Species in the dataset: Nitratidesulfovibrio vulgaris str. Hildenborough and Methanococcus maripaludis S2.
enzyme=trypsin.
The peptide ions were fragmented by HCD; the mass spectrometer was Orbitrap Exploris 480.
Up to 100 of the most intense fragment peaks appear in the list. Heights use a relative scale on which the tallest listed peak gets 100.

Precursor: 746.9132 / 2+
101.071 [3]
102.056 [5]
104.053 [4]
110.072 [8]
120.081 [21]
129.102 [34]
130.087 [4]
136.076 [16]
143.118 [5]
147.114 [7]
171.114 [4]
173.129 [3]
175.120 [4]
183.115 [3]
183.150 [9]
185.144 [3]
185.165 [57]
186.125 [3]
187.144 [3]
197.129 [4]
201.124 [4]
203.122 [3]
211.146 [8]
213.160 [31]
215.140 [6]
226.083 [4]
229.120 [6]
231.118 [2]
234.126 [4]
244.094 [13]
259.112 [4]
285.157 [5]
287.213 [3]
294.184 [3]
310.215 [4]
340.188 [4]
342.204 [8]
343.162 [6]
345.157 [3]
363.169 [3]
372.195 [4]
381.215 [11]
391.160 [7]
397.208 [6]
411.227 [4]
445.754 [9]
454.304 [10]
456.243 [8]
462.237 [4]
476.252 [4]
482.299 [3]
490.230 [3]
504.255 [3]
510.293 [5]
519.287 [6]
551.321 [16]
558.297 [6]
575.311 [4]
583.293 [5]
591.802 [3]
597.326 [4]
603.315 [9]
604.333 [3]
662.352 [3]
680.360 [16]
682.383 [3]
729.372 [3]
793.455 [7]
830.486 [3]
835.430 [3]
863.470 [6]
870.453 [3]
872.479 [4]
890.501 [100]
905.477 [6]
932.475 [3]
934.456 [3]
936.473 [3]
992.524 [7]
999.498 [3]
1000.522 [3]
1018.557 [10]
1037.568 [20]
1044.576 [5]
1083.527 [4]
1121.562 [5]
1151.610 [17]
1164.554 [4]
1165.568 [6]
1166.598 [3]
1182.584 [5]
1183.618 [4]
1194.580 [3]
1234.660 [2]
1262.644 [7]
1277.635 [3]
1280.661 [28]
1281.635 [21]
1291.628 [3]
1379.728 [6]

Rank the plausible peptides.
1. IVENFPIEGISFK 0.99

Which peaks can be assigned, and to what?
* 102.056 = imm(E)
* 120.081 = imm(F)
* 129.102 = y1-H2O
* 130.087 = y1-NH3
* 143.118 = internal GI-CO
* 147.114 = y1
* 171.114 = internal GI
* 173.129 = internal IS-CO
* 183.115 = internal IS-H2O
* 183.150 = internal PI-CO
* 185.165 = a2
* 201.124 = internal IS
* 211.146 = internal PI
* 213.160 = b2
* 226.083 = internal EN-H2O
* 229.120 = internal VE
* 244.094 = internal EN
* 294.184 = y2
* 340.188 = internal PIE
* 342.204 = b3
* 343.162 = internal VEN
* 381.215 = y3
* 391.160 = internal ENF
* 397.208 = internal PIEG
* 445.754 = y8 2+
* 456.243 = b4
* 490.230 = internal VENF
* 510.293 = internal PIEGI
* 519.287 = y9 2+
* 551.321 = y5
* 597.326 = internal PIEGIS
* 603.315 = b5
* 662.352 = y6-H2O
* 680.360 = y6
* 793.455 = y7
* 872.479 = y8-H2O
* 890.501 = y8
* 1037.568 = y9
* 1151.610 = y10
* 1262.644 = y11-H2O
* 1280.661 = y11
* 1379.728 = y12

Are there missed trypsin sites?
Count: 0.

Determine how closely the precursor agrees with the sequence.
m/z calculated: 746.9059. Resulting error: +9.7 ppm.

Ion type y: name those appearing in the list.
y1, y2, y3, y5, y6, y7, y8, y9, y10, y11 and y12.

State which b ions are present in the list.
b2, b3, b4 and b5.